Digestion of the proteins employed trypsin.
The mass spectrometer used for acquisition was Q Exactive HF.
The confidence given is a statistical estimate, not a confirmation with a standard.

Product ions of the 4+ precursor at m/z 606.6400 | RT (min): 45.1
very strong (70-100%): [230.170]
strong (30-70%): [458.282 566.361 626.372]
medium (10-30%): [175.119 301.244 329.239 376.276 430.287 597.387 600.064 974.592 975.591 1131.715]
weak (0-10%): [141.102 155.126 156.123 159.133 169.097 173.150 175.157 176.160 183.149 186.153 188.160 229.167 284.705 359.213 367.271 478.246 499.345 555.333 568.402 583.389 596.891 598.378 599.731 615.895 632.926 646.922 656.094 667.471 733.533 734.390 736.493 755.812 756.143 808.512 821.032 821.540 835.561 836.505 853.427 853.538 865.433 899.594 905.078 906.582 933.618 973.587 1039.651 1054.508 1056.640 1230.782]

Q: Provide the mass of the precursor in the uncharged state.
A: Using (m/z − 1.00728) × 4, the mass is 2422.531 Da.

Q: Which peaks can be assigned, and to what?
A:
y1 +K(+229.16)	376.28
y2 +K(+229.16)	733.53
y2++	367.27
y4 +AE	933.62
y6 +PT	1131.72
y6++	566.36
y7 +V	1230.78
y7++	615.90
y10++ +PLK(+229.16)	899.59
y10+++	600.06
y12+++ +PA	656.09
b1 +(+229.16)-V	329.24
b2 +E	458.28
b3 +P	555.33
b4 +A	626.37
b6 +PL	836.51
b7++ +K(+229.16)	597.39
b8++ +V	646.92
y13-NH3++	1039.65
a1	301.24
a2	430.29
a4	598.38
a6	808.51
int PA-CO	141.10
int PA	169.10
int PLK(+229.16)	568.40
int PLK(+229.16)V	667.47
int PAPLK(+229.16)	736.49
int PAPLK(+229.16)V	835.56
whole tag	230.17

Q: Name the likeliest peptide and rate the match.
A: {"(+229.16)-VEPAPLK(+229.16)VPTAEK(+229.16)K(+229.16)": "99%"}
Likely also present: (+229.16)-EVFEMATR [z=2] - y1 175.12, y4 478.25, b4 734.39, y7 853.43, b5 865.43